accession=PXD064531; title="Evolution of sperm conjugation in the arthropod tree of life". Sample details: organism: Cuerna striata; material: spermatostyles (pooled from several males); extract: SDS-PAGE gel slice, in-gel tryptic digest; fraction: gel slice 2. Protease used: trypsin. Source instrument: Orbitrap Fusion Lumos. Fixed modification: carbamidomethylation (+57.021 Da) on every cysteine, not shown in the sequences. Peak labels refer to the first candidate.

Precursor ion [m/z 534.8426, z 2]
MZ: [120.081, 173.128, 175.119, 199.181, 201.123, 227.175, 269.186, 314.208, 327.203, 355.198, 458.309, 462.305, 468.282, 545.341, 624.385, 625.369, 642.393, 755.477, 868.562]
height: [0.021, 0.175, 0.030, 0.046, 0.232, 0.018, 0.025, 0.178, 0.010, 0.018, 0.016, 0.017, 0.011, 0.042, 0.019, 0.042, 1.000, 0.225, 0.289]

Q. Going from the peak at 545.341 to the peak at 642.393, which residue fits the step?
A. Spacing 97.052 -> proline (P), residue mass 97.053.

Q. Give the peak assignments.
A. 173.128 is a2; 175.119 is y1; 199.181 is internal II-CO; 201.123 is b2; 227.175 is internal II; 314.208 is b3; 355.198 is internal IPSG; 458.309 is y4; 468.282 is internal PSGLL; 545.341 is y5; 624.385 is y6-H2O; 625.369 is y6-NH3; 642.393 is y6; 755.477 is y7; 868.562 is y8

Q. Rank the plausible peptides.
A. SIIIPSGLLR (prob. 99%)

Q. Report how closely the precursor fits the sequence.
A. The calculated m/z equals 534.8424; accordingly, the error equals +0.3 ppm.

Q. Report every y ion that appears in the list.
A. y1, y4, y5, y6, y7 and y8.

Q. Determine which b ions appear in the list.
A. b2 and b3.

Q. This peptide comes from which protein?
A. Peptidase M13 N-terminal domain-containing protein (g.19840, A0A1B6G491, Cuerna arida), residues 508 to 517.